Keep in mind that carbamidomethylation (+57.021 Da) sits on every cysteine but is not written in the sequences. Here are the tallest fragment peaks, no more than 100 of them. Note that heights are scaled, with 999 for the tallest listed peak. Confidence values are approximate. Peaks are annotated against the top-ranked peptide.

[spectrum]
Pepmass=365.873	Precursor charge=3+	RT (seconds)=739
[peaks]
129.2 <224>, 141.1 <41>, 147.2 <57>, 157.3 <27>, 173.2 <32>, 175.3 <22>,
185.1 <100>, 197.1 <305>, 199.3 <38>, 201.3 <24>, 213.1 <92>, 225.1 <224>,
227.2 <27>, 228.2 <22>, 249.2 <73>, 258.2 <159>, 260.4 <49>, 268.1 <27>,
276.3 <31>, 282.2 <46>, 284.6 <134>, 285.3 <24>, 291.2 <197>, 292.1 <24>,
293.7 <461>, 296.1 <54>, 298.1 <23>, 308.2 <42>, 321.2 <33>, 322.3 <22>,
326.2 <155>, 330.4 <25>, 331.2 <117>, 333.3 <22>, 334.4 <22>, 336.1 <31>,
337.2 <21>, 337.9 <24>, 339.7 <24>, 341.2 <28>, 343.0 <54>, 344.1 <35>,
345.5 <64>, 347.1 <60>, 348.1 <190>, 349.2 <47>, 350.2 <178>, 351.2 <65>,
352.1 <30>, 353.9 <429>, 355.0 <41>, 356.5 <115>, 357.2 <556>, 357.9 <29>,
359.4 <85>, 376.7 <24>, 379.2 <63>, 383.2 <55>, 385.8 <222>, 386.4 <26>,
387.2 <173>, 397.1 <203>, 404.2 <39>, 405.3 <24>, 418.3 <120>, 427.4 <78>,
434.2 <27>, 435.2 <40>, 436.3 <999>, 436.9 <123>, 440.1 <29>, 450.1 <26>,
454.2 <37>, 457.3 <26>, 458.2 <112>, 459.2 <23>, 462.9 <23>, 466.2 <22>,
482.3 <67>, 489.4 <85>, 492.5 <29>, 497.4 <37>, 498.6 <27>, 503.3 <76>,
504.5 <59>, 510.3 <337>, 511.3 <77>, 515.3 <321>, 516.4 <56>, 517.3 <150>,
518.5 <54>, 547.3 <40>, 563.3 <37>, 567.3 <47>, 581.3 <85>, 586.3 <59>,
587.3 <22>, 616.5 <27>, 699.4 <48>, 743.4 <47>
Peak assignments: 581.3 y5; 291.2 y5 2+; 348.1 y6 2+; 515.3 b5; 129.2 y1-H2O; 258.2 b2 or b5 2+; 516.4 b5 iso1
Suggested sequence: [Formyl]-TKSGLTGYIK
Conf.: 45%
Other possibilities: TKS[Formyl]GLTGYIK, 15%
The peaks do not settle the modification site.
Precursor neutral mass: 1094.597 Da

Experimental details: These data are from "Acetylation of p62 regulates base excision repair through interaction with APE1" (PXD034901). The sample is from Homo sapiens. Sample details: material: cells; genotype: Flag-p62 K264Q (acetylation-mimic) expression; treatment: pull-down bait Flag-p62-K264Q; extract: Flag-M2 affinity purification. Enzyme: trypsin. Spectra were acquired by CID fragmentation; the instrument was LTQ Orbitrap Elite. Fragments were measured at unit resolution, so match them within 0.5 m/z.